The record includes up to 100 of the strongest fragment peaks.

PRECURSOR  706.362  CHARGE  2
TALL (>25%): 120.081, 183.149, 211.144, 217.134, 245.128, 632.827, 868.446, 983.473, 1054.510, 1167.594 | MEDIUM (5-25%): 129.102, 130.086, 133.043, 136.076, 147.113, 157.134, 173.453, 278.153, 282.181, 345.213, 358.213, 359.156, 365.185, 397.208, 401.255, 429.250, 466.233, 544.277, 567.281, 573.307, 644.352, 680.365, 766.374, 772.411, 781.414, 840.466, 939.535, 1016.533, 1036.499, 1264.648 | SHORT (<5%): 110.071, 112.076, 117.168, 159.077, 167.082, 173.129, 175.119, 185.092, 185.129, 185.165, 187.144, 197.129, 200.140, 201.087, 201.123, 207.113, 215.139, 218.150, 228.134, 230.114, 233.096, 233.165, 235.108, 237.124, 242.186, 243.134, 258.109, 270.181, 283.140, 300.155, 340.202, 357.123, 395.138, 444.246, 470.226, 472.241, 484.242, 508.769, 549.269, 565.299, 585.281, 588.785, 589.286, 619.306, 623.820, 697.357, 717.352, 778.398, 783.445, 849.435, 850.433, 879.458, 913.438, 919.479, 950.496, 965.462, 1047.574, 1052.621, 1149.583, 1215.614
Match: FPLADSTLTTSMK, probability 0.99
Elemental formula: C62H102N14O21S
Source protein: Carbamoyl phosphate synthase large chain (carB, A0AA86E1A4)
Location: 363-375
Protein's organism: Sulfurospirillum multivorans
Residues whose order the peaks leave open: none
Assignments: 147.113 [y1] | 278.153 [y2] | 365.185 [y3] | 466.233 [y4] | 567.281 [y5] | 680.365 [y6] | 781.414 [y7] | 868.446 [y8] | 983.473 [y9] | 1054.510 [y10] | 1167.594 [y11] | 1264.648 [y12] | 632.827 [y12++] | 245.128 [b2] | 358.213 [b3] | 429.250 [b4] | 544.277 [b5] | 129.102 [y1-H2O] | 130.086 [y1-NH3] | 549.269 [y5-H2O] | 850.433 [y8-H2O] | 965.462 [y9-H2O] | 1036.499 [y10-H2O] | 1149.583 [y11-H2O] | 623.820 [y12-H2O++] | 340.202 [b3-H2O] | 217.134 [a2] | 401.255 [a4] | 697.357 [p-H2O++] | 157.134 [internal LA-CO] | 183.149 [internal PL-CO] | 185.129 [internal LA] | 187.144 [internal TL-CO] | 197.129 [internal TL-H2O] | 211.144 [internal PL] | 215.139 [internal TL] | 282.181 [internal PLA] | 300.155 [internal LAD] | 397.208 [internal PLAD] | 484.242 [internal PLADS] | 120.081 [imm(F)]

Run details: The study's record names Sulfurospirillum multivorans and Sulfurospirillum cavolei NBRC 109482. Proteomics of Sulfurospirillum multivorans and Sulfurospirillum cavolei to study fermentative hydrogen production. Cells were grown on pyruvate alone (fermentation) or pyruvate with fumarate as electron acceptor (respiration), and their proteomes were compared to identify the hydrogenase and enzymes involved in fermentation. Sample details: material: cells; extract: crude extract, short SDS gel cleanup. The digestion used trypsin. Spectra from Orbitrap Fusion, fragmentation method HCD.